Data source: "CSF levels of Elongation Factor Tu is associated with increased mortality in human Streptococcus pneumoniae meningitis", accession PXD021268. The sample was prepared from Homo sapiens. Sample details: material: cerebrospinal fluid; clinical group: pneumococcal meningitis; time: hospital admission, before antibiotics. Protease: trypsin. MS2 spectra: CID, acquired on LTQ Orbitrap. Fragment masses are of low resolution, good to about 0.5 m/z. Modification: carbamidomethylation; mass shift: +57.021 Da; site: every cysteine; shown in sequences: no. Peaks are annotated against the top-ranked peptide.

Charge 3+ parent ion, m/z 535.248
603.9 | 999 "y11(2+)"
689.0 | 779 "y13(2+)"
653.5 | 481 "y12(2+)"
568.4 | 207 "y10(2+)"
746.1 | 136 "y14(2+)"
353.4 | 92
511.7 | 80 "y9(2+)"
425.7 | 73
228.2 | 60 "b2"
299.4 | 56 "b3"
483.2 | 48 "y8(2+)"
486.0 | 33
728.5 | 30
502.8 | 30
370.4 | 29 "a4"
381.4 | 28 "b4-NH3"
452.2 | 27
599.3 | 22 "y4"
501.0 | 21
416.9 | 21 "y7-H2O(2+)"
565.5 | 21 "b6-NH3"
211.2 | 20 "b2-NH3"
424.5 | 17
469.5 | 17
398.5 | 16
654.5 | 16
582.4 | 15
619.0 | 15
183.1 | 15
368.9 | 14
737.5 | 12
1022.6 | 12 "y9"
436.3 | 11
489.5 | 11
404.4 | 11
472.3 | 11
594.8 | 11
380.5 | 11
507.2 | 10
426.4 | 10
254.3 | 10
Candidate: LNAVALGDGGHYTCR
P(correct): 0.99
Next best: none found
Modified residues: only the fixed ones
Calculated mass: 1602.7573 Da
Matched intensity: 85%
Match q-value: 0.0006
Taxon: Homo sapiens
Precursor neutral mass: 1602.722 Da
Cleavage: one end was not made by the enzyme
Order taken from the database: D8-H11, Y12-R15